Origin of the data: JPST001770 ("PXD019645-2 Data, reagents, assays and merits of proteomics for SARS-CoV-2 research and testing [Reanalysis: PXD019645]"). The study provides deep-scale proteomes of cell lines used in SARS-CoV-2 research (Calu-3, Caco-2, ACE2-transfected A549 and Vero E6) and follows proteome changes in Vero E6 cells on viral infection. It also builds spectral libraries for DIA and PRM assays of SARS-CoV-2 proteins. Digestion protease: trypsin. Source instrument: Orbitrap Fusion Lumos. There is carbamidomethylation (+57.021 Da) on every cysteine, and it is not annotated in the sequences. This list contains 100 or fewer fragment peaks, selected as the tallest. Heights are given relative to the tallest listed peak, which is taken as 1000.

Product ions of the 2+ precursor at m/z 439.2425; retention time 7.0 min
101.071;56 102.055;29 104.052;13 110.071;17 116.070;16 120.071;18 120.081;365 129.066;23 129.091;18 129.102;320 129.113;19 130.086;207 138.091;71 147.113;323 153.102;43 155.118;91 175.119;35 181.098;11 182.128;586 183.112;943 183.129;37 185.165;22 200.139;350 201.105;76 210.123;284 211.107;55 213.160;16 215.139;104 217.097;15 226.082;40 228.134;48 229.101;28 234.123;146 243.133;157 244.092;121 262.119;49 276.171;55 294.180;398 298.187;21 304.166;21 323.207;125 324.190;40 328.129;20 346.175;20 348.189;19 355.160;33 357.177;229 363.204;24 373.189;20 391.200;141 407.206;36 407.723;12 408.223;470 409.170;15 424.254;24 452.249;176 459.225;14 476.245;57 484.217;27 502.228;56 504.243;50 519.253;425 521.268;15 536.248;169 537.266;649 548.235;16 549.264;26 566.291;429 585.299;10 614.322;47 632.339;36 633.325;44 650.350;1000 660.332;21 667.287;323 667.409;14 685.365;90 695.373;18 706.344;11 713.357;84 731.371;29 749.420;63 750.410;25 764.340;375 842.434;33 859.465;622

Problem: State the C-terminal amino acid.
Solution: K, lysine.

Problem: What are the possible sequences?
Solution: QVLENFK - 99%

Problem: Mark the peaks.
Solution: 101.071 -> a1 | 102.055 -> immonium E | 120.081 -> immonium F | 129.102 -> y1-H2O | 130.086 -> y1-NH3 | 147.113 -> y1 | 185.165 -> internal VL-CO | 200.139 -> a2 | 210.123 -> b2-H2O | 211.107 -> b2-NH3 | 213.160 -> internal VL | 215.139 -> internal LE-CO | 226.082 -> internal EN-H2O | 228.134 -> b2 | 234.123 -> internal NF-CO | 243.133 -> internal LE | 244.092 -> internal EN | 262.119 -> internal NF | 276.171 -> y2-H2O | 294.180 -> y2 | 323.207 -> b3-H2O | 324.190 -> b3-NH3 | 357.177 -> internal LEN | 391.200 -> y3-NH3 | 408.223 -> y3 | 452.249 -> b4-H2O | 504.243 -> internal LENF | 519.253 -> y4-H2O | 537.266 -> y4 | 566.291 -> b5-H2O | 632.339 -> y5-H2O | 633.325 -> y5-NH3 | 650.350 -> y5 | 713.357 -> b6-H2O | 731.371 -> b6 | 749.420 -> y6

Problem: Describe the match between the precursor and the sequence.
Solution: The m/z calculates to 439.2425, so the error is -0.1 ppm.

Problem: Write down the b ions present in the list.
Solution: b2 and b6.

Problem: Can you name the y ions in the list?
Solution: y1, y2, y3, y4, y5 and y6.